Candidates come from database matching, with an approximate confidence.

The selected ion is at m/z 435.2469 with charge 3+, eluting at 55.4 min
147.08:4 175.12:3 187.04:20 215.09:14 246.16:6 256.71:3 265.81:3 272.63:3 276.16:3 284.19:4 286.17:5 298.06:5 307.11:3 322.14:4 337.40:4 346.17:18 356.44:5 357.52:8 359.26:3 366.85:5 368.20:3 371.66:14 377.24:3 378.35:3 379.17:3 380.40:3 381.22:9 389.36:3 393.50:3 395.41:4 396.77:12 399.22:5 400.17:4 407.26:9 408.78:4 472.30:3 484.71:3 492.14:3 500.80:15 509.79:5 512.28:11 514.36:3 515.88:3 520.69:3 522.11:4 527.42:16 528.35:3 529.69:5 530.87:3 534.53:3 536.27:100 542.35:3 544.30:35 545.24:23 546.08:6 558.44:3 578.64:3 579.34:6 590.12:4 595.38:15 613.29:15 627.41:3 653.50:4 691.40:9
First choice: TLAPETFQGLVK
Estimated confidence: high
Molecular formula: C60H98N14O18
Monoisotopic mass: 1302.7184 Da
Mass error: +0.4 ppm
Explained intensity: 59%
Bond coverage: 8 of 11
Order not shown by the fragments: T1-L2, P4-E5, Q8-G9
Ion assignments:
- 147.08: y(1)
- 187.04: a(2)
- 215.09: b(2)
- 246.16: y(2)
- 286.17: b(3)
- 346.17: y(6)^2+
- 359.26: y(3)
- 371.66: b(7)-H2O^2+
- 396.77: y(7)^2+
- 500.80: y(9)-H2O^2+
- 509.79: y(9)^2+
- 512.28: b(5)
- 536.27: y(10)-H2O^2+
- 544.30: y(5)
- 595.38: b(6)-H2O
- 613.29: b(6)
- 691.40: y(6)

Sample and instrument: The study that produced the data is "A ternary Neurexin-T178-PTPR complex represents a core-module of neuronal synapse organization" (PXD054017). The study covers Mus musculus and Rattus norvegicus. Conditions of this sample: material: brain membrane fraction; treatment: affinity purification with anti-NRX1-3; method: Orbitrap Elite, CID top10. The proteins underwent trypsin digestion. MS2 fragmentation method: CID. Low-resolution MS/MS; allow 0.5 m/z on fragment masses.